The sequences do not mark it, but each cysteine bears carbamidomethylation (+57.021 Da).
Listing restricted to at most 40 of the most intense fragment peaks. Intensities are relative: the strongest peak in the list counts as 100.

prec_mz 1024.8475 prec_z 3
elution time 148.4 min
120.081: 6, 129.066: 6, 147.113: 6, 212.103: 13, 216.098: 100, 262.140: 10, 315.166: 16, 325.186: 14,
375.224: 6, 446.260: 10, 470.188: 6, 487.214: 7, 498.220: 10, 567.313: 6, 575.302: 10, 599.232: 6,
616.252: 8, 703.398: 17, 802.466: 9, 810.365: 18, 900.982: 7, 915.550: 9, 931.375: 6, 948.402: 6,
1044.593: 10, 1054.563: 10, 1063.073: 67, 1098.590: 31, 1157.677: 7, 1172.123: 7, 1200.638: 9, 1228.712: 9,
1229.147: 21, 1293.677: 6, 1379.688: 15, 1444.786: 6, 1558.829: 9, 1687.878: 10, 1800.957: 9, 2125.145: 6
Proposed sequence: TNVGDEGGFAPNILENSEALELVKEAIDK
How sure: 0.99
Elemental formula: C133H214N34O49; Calculated monoisotopic mass: 3071.5299 Da; Measured neutral mass: 3071.521 Da; Order not shown by the fragments: T1-N2, G4-D5, P11-I13, S17-E18
Fragment ions:
ion	m/z
immonium F	120.08
y1	147.11
internal PN	212.10
b2	216.10
y2	262.14
b3	315.17
internal PNI	325.19
y3	375.22
y4	446.26
b5-NH3	470.19
b5	487.21
internal PNILE	567.31
y5	575.30
b6-NH3	599.23
b6	616.25
y6	703.40
y7	802.47
y16²⁺	900.98
y8	915.55
b10-NH3	931.38
b10	948.40
y9	1044.59
y19-NH3²⁺	1054.56
y19²⁺	1063.07
y20²⁺	1098.59
y10	1157.68
y21²⁺	1172.12
y22²⁺	1200.64
y11	1228.71
y23²⁺	1229.15
y24²⁺	1293.68
y26²⁺	1379.69
y13	1444.79
y14	1558.83
y15	1687.88
y16	1800.96
y19	2125.15

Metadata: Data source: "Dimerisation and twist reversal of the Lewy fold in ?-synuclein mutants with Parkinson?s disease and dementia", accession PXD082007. The sample comes from Homo sapiens. Sample details: material: brain; extract: sarkosyl-insoluble fraction; method: label-free LC-MS/MS, Q Exactive Plus. Cleavage enzyme: trypsin. Fragmentation by HCD.